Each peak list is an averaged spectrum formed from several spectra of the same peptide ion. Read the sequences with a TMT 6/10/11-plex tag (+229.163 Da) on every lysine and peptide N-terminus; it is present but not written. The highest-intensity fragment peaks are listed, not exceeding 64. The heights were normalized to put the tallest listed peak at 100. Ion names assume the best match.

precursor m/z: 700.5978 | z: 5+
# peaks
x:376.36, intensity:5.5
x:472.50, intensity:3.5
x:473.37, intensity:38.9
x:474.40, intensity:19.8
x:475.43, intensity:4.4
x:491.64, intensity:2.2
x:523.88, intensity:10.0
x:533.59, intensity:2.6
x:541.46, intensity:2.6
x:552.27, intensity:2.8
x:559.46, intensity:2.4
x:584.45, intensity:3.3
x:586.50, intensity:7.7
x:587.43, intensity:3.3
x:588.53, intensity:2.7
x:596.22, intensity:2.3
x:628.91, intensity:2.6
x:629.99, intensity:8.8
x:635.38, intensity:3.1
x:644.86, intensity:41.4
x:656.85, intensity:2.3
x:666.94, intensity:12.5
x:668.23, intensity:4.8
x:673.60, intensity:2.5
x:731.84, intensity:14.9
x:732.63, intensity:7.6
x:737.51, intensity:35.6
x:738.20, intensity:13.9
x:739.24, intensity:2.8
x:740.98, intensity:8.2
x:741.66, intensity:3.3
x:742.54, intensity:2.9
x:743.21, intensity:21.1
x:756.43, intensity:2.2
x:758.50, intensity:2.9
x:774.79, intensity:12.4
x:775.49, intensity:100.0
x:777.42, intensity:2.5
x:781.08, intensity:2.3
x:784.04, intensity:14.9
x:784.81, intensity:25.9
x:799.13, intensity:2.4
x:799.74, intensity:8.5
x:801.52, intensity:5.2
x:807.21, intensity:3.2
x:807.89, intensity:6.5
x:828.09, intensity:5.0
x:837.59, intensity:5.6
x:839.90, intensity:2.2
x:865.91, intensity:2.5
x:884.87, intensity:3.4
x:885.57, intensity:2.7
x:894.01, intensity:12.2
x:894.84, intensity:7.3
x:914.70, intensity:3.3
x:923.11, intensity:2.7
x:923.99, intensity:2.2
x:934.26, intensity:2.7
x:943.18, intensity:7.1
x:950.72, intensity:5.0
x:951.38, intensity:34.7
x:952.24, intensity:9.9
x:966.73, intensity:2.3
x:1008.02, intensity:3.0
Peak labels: 376.36 [y1], 584.45 [y3], 740.98 [y12^2+], 784.81 [y13^2+], 923.11 [y15^2+], 951.38 [y16^2+], 523.88 [b5^2+], 629.99 [b7^2+], 743.21 [b9^2+], 799.74 [b10^2+], 775.49 [y13-18^2+]
Proposed peptides:
- EMQAKPDLIIGNYSDGNLVATLLAHK (90%)
Modifications: only the fixed ones; Chemical formula: C148[13C]12H263N36[15N]3O45S; Calculated monoisotopic mass: 3497.9525 Da; Intensity explained: 38%; From protein: Sucrose synthase 1 (SH-1, P04712); Residues: 398-423; Species: Zea mays; Stretches of unproven order: E1-K5, P6-D7, N12-Y13, D15-L23, A24-H25

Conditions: Taxon: Zea mays. Fragmentation technique: CID. The fragment scans are low resolution (about ±0.5 m/z).